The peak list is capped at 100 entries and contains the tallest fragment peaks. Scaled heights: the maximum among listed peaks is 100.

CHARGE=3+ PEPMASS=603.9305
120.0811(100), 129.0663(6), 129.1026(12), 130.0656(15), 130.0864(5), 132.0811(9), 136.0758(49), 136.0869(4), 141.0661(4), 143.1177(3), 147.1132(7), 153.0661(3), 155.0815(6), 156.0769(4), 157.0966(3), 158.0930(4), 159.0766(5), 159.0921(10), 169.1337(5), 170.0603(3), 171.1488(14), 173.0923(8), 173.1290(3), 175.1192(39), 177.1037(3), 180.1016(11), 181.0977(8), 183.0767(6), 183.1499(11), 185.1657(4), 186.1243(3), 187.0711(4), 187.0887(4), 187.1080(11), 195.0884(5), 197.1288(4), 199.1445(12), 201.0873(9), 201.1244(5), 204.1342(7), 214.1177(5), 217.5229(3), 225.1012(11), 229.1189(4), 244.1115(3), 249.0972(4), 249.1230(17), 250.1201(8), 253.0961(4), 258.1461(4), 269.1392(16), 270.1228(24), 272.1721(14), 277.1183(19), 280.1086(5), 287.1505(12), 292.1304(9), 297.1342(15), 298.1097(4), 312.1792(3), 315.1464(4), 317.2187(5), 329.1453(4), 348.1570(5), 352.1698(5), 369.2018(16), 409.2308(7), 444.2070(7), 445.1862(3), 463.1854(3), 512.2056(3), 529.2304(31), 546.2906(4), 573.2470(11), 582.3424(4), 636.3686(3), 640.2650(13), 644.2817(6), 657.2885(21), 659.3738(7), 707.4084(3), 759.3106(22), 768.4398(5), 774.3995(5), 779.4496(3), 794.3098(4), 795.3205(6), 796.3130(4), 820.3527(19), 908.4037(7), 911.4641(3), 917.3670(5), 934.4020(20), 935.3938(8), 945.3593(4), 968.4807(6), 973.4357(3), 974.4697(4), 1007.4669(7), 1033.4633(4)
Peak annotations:
120.0811 → imm F
136.0758 → imm Y
158.0930 → y1-17
159.0766 → int AD-28
159.0921 → imm W
173.0923 → int EA-28
175.1192 → y1
183.0767 → int EA-18
186.1243 → int VN-28
187.0711 → int AD
195.0884 → int GH
201.0873 → int EA
214.1177 → int VN
249.1230 → int FE-28
277.1183 → int FE
287.1505 → a2
292.1304 → int YQ
297.1342 → b2-18
312.1792 → y2
315.1464 → b2
329.1453 → y5^2+
348.1570 → int FEA
352.1698 → y3-17
369.2018 → y3
444.2070 → b3-18
445.1862 → b3-17
463.1854 → int FEAD
512.2056 → y4-17
529.2304 → y4
573.2470 → b4-18
640.2650 → y5-17
644.2817 → b5-18
657.2885 → y5
759.3106 → b6-18
820.3527 → y6
917.3670 → y7-17
934.4020 → y7
1033.4633 → y8
Match: QWFEADVNYQC[Carbamidomethyl]GHR
Probability: 99%
Modified residues: carbamidomethylation on C11
Backbone bonds with an ion: 9 of 13
Taxon: Proteus mirabilis

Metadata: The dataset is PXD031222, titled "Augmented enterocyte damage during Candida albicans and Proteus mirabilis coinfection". The study covers Candida albicans and Proteus mirabilis HI4320. The peptides result from digestion with trypsin. MS instrument: Q Exactive HF.